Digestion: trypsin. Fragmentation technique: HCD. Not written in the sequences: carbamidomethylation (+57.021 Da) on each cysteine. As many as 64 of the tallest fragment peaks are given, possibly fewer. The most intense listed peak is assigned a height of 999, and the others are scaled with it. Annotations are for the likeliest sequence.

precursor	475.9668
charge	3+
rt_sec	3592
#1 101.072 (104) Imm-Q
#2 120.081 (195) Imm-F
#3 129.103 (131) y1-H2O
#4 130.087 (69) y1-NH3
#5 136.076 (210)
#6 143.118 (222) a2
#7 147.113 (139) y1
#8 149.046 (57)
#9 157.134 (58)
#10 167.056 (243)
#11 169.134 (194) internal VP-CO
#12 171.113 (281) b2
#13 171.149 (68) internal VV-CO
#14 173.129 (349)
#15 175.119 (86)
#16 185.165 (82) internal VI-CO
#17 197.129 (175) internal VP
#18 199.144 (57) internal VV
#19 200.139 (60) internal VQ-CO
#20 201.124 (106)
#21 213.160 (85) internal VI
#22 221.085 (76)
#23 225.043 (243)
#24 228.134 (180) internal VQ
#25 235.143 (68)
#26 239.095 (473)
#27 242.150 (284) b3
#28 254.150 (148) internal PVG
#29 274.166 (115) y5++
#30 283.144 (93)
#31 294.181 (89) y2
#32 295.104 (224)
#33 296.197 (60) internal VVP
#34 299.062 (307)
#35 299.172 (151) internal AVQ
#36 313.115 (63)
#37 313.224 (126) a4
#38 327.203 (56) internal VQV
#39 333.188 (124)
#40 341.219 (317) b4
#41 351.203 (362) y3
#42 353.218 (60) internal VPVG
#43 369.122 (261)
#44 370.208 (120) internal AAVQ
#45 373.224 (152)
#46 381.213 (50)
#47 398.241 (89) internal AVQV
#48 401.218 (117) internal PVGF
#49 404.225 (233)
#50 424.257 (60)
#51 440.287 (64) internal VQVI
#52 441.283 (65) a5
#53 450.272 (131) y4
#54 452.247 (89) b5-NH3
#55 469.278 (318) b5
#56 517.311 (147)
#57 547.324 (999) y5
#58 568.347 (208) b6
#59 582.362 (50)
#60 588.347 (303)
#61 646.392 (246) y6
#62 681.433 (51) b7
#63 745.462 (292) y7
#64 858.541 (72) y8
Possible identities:
#1 VAAVQVIVVPVGFK | secure, 99%
Modified residues: none
Formula: C69H116N16O16
Calculated mass: 1424.8755 Da
Precursor mass error: +2.1 ppm
Matched intensity: 62%
Backbone bonds with an ion: 12 of 13
Neutral mass: 1424.879 Da
Residues whose order the peaks leave open: V1-A2